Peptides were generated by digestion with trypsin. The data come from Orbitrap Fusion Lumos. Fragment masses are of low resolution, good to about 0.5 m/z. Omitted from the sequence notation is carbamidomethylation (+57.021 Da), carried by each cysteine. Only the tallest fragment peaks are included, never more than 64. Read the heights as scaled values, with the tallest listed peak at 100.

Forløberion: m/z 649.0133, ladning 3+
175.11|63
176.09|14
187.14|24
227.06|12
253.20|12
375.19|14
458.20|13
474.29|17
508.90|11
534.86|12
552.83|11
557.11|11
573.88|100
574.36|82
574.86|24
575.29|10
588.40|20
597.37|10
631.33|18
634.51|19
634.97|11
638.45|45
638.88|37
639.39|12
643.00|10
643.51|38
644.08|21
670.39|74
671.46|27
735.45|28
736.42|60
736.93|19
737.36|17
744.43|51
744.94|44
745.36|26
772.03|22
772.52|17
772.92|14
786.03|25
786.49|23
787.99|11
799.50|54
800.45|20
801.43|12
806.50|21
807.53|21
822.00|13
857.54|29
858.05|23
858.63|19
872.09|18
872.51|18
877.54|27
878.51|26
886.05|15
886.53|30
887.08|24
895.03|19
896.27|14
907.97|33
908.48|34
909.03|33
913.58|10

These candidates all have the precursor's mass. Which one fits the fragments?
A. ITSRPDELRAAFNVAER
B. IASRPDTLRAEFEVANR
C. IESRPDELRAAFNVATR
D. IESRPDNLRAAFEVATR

Chosen: A (ITSRPDELRAAFNVAER).

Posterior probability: 99%
Peak annotations: {"y1": 175.11, "y3": 375.19, "y4": 474.29, "b9 2+": 534.86, "y10 2+": 573.88, "y5": 588.40, "y11 2+": 638.45, "b6": 670.39, "b6 M+1": 671.46, "y6": 735.45, "b13 2+": 736.42, "y13 2+": 744.43, "b14 2+": 786.03, "b7": 799.50, "b7 M+1": 800.45, "y7": 806.50, "y8": 877.54, "b16 2+": 886.05}